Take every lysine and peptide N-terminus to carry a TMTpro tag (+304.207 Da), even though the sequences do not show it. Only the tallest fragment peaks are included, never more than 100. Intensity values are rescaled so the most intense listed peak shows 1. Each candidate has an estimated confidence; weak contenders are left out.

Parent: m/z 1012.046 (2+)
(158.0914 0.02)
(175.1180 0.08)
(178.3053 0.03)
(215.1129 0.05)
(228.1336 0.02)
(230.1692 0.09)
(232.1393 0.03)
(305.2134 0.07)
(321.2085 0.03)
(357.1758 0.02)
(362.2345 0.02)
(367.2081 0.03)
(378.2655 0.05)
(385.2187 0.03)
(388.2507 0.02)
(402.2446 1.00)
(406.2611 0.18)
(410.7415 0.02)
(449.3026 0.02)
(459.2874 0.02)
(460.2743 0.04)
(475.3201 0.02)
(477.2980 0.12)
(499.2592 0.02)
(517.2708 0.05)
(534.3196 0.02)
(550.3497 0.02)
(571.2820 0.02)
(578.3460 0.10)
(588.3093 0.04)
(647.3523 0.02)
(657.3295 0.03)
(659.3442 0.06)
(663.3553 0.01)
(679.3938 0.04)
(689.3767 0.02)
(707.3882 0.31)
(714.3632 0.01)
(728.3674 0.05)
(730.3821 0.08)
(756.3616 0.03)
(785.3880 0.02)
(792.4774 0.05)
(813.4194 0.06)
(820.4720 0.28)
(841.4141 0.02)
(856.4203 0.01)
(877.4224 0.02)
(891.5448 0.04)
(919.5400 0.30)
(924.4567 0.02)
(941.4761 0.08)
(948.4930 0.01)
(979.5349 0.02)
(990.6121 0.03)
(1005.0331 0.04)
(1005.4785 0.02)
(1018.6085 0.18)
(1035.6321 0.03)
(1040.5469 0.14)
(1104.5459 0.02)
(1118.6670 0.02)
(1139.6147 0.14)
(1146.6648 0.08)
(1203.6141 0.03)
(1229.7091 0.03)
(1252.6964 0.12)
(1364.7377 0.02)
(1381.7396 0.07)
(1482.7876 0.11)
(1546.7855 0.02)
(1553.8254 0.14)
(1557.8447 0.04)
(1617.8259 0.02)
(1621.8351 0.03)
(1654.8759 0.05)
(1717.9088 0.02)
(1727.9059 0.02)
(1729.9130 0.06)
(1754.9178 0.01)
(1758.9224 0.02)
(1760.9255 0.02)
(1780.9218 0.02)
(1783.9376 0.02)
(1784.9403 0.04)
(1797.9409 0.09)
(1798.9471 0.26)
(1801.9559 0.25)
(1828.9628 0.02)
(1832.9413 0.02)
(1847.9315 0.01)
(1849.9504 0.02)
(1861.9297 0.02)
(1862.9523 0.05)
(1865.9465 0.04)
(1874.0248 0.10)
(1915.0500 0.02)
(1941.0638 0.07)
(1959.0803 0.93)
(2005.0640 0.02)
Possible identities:
  TATEIVVQM[Oxidation]AAAN[Deamidated]GIGR [very strong]
Molecular formula: C79[13C]7H148N22[15N]2O29S | Calculated mass: 2022.0740 Da | Cleavages seen: 15 of 16 | Species: Mus musculus | Stretches of unproven order: G14-I15
Assigned peaks: [(175.1180, "y1+"), (232.1393, "y2+"), (402.2446, "y4+"), (517.2708, "y5+"), (588.3093, "y6+"), (659.3442, "y7+"), (730.3821, "y8+"), (877.4224, "y9+"), (1005.4785, "y10+"), (1104.5459, "y11+"), (1203.6141, "y12+"), (1546.7855, "y15+"), (1617.8259, "y16+"), (406.2611, "b1+"), (477.2980, "b2+"), (578.3460, "b3+"), (707.3882, "b4+"), (820.4720, "b5+"), (919.5400, "b6+"), (1018.6085, "b7+"), (1146.6648, "b8+"), (1364.7377, "b10+"), (1621.8351, "b13+"), (158.0914, "y1-NH3+"), (215.1129, "y2-NH3+"), (385.2187, "y4-NH3+"), (571.2820, "y6-NH3+"), (813.4194, "y9-CH4SO+"), (941.4761, "y10-CH4SO+"), (1040.5469, "y11-CH4SO+"), (1139.6147, "y12-CH4SO+"), (1252.6964, "y13-CH4SO+"), (1381.7396, "y14-CH4SO+"), (714.3632, "y14-H2O++"), (1482.7876, "y15-CH4SO+"), (1553.8254, "y16-CH4SO+"), (459.2874, "b2-H2O+"), (689.3767, "b4-H2O+"), (1229.7091, "b9-CH4SO+"), (1557.8447, "b13-CH4SO+"), (378.2655, "a1+"), (449.3026, "a2+"), (550.3497, "a3+"), (679.3938, "a4+"), (792.4774, "a5+"), (891.5448, "a6+"), (990.6121, "a7+"), (1118.6670, "a8+"), (228.1336, "internal VQ"), (357.1758, "internal AN[Deamidated]GI"), (305.2134, "intact tag")]

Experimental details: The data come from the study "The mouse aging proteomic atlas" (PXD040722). This sample is of Mus musculus origin. Experimental condition: strain: C57BL/6J; genotype: wild type; mixed in run: ages 6, 15, 24 and 30 months. The peptides result from digestion with trypsin. The spectra were recorded on Orbitrap Fusion Lumos.